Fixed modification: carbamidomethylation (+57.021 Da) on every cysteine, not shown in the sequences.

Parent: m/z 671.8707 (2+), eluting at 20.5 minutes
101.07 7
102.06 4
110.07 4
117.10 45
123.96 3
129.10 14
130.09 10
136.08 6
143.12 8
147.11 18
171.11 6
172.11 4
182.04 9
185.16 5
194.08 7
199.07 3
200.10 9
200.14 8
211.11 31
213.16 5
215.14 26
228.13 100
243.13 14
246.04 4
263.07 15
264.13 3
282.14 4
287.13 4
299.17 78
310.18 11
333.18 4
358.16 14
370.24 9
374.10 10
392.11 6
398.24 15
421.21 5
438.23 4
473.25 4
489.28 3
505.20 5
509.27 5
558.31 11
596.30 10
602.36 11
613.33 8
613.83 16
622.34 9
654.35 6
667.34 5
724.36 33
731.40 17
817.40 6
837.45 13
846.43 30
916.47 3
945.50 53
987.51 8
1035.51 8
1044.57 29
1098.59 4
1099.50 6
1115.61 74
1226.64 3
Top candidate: VQAVVDELRGEK
Assignment confidence: very high
Other possibilities: none
Formula: C57H99N17O20 | Precursor mass error: +1.2 ppm | Intensity explained: 72% | Bonds covered: 10 of 11 | From protein: Transcription termination/antitermination protein NusA (nusA, A3DE47) | Order not fixed by the main ion series: G10-E11
Assigned peaks: 147.11 [y1], 333.18 [y3], 489.28 [y4], 602.36 [y5], 731.40 [y6], 846.43 [y7], 945.50 [y8], 473.25 [y8++], 1044.57 [y9], 1115.61 [y10], 558.31 [y10++], 622.34 [y11++], 228.13 [b2], 299.17 [b3], 398.24 [b4], 129.10 [y1-H2O], 130.09 [y1-NH3], 1098.59 [y10-NH3], 1226.64 [y11-NH3], 613.33 [y11-H2O++], 613.83 [y11-NH3++], 211.11 [b2-NH3], 282.14 [b3-NH3], 200.14 [a2], 370.24 [a4], 143.12 [internal AV-CO], 171.11 [internal AV], 172.11 [internal QA-CO], 200.10 [internal QA], 215.14 [internal EL-CO], 243.13 [internal EL], 358.16 [internal DEL], 101.07 [immonium Q], 102.06 [immonium E]

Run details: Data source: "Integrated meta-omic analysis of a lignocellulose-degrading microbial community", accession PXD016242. Recorded for this sample: organism: SEM1b microbial consortium (Ruminiclostridium thermocellum, Coprothermobacter proteolyticus, Methanothermobacter thermautotrophicus and others); material: cells from culture; medium: spruce cellulose medium; time: 23 h. Digestion protease: trypsin. The mass spectrometer used was Q Exactive, with HCD as the fragmentation method.